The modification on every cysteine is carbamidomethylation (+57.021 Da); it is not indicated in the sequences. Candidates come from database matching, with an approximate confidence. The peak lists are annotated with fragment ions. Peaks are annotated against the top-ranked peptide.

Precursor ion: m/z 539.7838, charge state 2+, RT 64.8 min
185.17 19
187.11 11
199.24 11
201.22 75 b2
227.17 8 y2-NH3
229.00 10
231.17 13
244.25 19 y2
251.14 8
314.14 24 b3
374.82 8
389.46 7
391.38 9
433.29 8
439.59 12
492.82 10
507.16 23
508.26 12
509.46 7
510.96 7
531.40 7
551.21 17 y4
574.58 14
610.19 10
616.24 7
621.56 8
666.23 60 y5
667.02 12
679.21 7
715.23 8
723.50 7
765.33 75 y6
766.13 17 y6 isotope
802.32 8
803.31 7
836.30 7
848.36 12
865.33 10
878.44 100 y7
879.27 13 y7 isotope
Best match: SLLVDCFPK (confidence 0.99)
Modifications: only the fixed ones
Molecular formula: C49H79N11O14S
Error: +0.2 ppm
Matched intensity: 58%
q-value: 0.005
Neutral mass: 1077.553 Da
Order not shown by the fragments: S1-L2, C6-F7, P8-K9

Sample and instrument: The analysed material came from Mus musculus. Experimental condition: material: oncogene-expressing (E1A, HRas G12V) mouse embryonic fibroblasts; genotype: control shRNA (Renilla); medium: DMEM with 10% FBS. Digestion was done with trypsin. Instrument and fragmentation method: Orbitrap Eclipse, HCD. Fragment m/z values are accurate only to about 0.5.